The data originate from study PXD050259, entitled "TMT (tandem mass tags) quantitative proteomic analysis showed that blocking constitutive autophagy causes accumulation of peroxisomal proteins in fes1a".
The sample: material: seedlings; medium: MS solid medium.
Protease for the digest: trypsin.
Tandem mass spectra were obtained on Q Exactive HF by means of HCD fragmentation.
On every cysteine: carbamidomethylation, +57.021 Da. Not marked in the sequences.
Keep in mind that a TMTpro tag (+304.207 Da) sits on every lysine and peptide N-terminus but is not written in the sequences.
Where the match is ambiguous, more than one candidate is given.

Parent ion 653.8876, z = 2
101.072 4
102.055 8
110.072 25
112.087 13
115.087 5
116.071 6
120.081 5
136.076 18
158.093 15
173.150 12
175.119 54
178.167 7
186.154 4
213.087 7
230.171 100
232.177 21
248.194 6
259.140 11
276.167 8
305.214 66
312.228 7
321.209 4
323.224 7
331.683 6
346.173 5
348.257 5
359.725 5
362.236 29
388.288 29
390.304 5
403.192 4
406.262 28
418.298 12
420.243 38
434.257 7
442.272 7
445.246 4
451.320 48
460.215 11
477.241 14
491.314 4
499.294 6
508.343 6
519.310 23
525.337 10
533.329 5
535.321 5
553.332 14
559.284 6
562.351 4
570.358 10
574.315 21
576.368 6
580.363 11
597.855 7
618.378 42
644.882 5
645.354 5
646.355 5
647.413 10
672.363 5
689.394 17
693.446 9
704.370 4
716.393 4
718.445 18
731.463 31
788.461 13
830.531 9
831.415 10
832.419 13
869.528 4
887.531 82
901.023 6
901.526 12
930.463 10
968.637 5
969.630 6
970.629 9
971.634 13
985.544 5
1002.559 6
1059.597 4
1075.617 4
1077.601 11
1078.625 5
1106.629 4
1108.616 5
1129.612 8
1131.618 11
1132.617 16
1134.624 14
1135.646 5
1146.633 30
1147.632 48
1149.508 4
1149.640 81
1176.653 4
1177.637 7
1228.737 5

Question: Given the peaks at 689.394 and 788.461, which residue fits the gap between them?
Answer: The spacing of 99.067 matches valine (V), whose residue mass is 99.068.

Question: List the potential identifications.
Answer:
#1 DVVLVGGSTR (99%)

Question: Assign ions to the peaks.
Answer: 175.119 = y1 | 276.167 = y2 | 477.241 = y5 | 689.394 = y7 | 788.461 = y8 | 887.531 = y9 | 420.243 = b1 | 519.310 = b2 | 618.378 = b3 | 731.463 = b4 | 830.531 = b5 | 158.093 = y1-NH3 | 259.140 = y2-NH3 | 346.173 = y3-NH3 | 403.192 = y4-NH3 | 460.215 = y5-NH3 | 559.284 = y6-NH3 | 672.363 = y7-NH3 | 491.314 = a2 | 644.882 = p-H2O^2 | 312.228 = internal VVL | 112.087 = immonium R-NH3 | 305.214 = cleaved tag

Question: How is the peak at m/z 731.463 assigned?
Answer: At m/z 731.463: b4, corresponding to the first 4 residues (DVVL), charge 1+.

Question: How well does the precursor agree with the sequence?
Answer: Computed m/z 653.8861, giving +2.2 ppm error.

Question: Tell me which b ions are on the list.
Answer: b1, b2, b3, b4 and b5.